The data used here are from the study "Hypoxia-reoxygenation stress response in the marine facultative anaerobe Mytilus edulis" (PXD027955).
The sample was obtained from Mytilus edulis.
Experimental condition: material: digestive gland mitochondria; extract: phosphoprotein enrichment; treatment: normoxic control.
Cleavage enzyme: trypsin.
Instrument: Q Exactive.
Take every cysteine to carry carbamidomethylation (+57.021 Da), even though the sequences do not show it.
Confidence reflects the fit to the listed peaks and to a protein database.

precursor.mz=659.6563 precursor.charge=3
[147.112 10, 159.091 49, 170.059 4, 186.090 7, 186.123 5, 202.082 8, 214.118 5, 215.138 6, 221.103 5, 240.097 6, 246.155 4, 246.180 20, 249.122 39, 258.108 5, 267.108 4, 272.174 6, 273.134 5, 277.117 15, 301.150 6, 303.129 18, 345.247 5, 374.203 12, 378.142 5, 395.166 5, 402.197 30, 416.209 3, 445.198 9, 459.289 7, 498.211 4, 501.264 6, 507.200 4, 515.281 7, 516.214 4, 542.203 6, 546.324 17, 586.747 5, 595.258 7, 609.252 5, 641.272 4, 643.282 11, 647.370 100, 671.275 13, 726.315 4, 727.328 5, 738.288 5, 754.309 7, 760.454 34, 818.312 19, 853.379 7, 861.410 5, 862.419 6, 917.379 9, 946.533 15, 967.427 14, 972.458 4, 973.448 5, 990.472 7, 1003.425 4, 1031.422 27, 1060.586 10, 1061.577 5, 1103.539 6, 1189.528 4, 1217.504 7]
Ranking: {"FEQEHM[+15.9949]VNWITSNVVK": 0.99}
Elemental formula: C88H133N23O27S; Calculated monoisotopic mass: 1975.9462 Da; Precursor mass error: +0.4 ppm; Matched intensity: 79%; Backbone bonds with an ion: 12 of 15; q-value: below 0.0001; Residues whose order the peaks leave open: F1-E2, Q3-H5
Explained peaks:
* 147.11 = y1
* 159.09 = imm. W
* 186.12 = internal VN-CO
* 202.08 = internal SN
* 214.12 = internal VN
* 215.14 = internal IT
* 240.10 = internal EQ-H2O
* 246.18 = y2
* 249.12 = a2
* 258.11 = internal EQ
* 267.11 = internal EH
* 277.12 = b2
* 301.15 = internal SNV
* 303.13 = internal TSN
* 345.25 = y3
* 395.17 = internal QEH
* 402.20 = internal TSNV
* 416.21 = internal ITSN
* 459.29 = y4
* 498.21 = internal HM[+15.9949]VN
* 516.21 = b8++
* 542.20 = internal QEHM[+15.9949]
* 546.32 = y5
* 609.25 = b9++
* 643.28 = a5
* 647.37 = y6
* 671.28 = b5
* 754.31 = b6-CH4SO
* 760.45 = y7
* 818.31 = b6
* 853.38 = b7-CH4SO
* 917.38 = b7
* 946.53 = y8
* 967.43 = b8-CH4SO
* 1003.43 = a8
* 1031.42 = b8
* 1060.59 = y9
* 1217.50 = b9